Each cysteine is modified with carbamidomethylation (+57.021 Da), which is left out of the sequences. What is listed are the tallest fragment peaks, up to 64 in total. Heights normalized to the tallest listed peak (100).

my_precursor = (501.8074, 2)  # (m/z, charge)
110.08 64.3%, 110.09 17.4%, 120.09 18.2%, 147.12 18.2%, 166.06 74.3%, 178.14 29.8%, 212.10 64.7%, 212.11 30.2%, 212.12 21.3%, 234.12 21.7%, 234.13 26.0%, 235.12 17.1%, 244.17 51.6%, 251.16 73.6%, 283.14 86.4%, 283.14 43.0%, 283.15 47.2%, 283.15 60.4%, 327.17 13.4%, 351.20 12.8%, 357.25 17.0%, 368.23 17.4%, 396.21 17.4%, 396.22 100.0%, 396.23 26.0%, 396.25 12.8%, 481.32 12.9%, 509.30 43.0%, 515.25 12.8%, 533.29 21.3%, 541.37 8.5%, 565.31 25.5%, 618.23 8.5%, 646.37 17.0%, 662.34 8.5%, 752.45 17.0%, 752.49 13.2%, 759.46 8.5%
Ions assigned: y2 = 244.17 | y3 = 357.25 | y5 = 541.37 | b5 = 533.29 | b6 = 646.37 | b7 = 759.46 | y7-17(2+) = 368.23
Peptide candidates: {"IHPNALIPK": "highly likely, 90%"}
Molecular formula: C47H79N13O11 | Monoisotopic mass: 1001.6022 Da | Precursor error: -1.9 ppm | Intensity explained: 12% | Backbone bonds with an ion: 4 of 8 | Taxon: Helicobacter pylori | Measured neutral mass: 1001.600 Da | Residues the ladder does not order: I1-N4, P8-K9

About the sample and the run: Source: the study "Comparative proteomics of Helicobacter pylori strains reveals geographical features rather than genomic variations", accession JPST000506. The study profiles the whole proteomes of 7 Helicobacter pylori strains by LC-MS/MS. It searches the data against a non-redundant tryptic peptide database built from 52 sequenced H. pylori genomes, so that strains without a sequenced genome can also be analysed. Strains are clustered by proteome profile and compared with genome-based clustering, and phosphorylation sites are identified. Sample details: organism: Helicobacter pylori. Protein cleavage by trypsin.